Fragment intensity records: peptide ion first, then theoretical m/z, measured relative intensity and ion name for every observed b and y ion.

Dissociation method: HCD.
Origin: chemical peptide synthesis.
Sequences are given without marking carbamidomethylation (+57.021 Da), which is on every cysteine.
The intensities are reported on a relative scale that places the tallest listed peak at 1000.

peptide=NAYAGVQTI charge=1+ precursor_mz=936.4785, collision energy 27
[132.102, 130] y1+
[186.087, 220] b2+
[233.150, 50] y2+
[349.151, 990] b3+
[361.208, 460] y3+
[420.188, 390] b4+
[477.209, 740] b5+
[517.298, 80] y5+
[576.278, 1000] b6+
[588.335, 250] y6+
[704.336, 240] b7+
[751.398, 200] y7+
[805.384, 230] b8+

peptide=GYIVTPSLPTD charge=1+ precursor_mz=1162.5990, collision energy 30
[235.092, 60] y2+
[332.145, 1000] y3+
[334.176, 70] b3+
[433.245, 30] b4+
[445.229, 150] y4+
[534.292, 210] b5+
[629.314, 680] y6+
[631.345, 30] b6+
[718.377, 50] b7+
[831.461, 80] b8+

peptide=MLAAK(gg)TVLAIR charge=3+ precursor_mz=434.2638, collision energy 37
[175.119, 410] y1+
[245.132, 210] b2+
[288.203, 150] y2+
[316.169, 100] b3+
[359.240, 520] y3+
[387.206, 20] b4+
[415.234, 20] b7++
[457.793, 40] y7++
[472.324, 1000] y4+
[571.393, 440] y5+
[672.440, 790] y6+
[914.578, 90] y7+
[985.615, 50] y8+
[1056.652, 20] y9+

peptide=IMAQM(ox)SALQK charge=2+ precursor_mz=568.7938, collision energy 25
[147.113, 765] y1+
[245.132, 529] b2+
[275.171, 59] y2+
[316.169, 118] b3+
[411.213, 59] y7++
[446.731, 353] y8++
[512.252, 353] y9++
[546.325, 118] y5+
[693.360, 235] y6+
[821.419, 177] y7+
[892.456, 1000] y8+
[1023.496, 118] y9+

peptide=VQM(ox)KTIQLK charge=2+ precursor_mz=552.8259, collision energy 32
[147.113, 495] y1+
[228.134, 1000] b2+
[260.197, 419] y2+
[375.170, 118] b3+
[388.255, 194] y3+
[423.231, 54] b7++
[439.262, 462] y7++
[479.773, 21] b8++
[501.340, 161] y4+
[503.292, 462] y8++
[602.387, 462] y5+
[604.312, 54] b5+
[717.396, 65] b6+
[730.482, 452] y6+
[845.455, 140] b7+
[877.518, 785] y7+
[958.539, 86] b8+
[1005.576, 32] y8+

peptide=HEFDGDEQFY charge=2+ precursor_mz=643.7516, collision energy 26
[182.081, 250] y1+
[267.109, 20] b2+
[329.150, 440] y2+
[351.130, 20] b6++
[414.177, 20] b3+
[415.651, 110] b7++
[457.208, 20] y3+
[479.680, 50] b8++
[529.204, 50] b4+
[553.215, 60] b9++
[586.226, 30] b5+
[701.253, 230] b6+
[830.295, 200] b7+
[958.354, 1000] b8+
[1105.422, 210] b9+

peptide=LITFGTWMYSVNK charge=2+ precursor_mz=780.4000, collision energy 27
[147.113, 40] y1+
[227.175, 520] b2+
[261.156, 140] y2+
[328.223, 230] b3+
[360.224, 60] y3+
[447.256, 210] y4+
[532.313, 20] b5+
[610.320, 210] y5+
[616.792, 30] y10++
[633.361, 20] b6+
[667.316, 100] y11++
[723.858, 20] y12++
[741.360, 200] y6+
[927.439, 330] y7+
[1028.487, 190] y8+
[1085.508, 740] y9+
[1232.577, 430] y10+
[1333.625, 1000] y11+
[1446.709, 30] y12+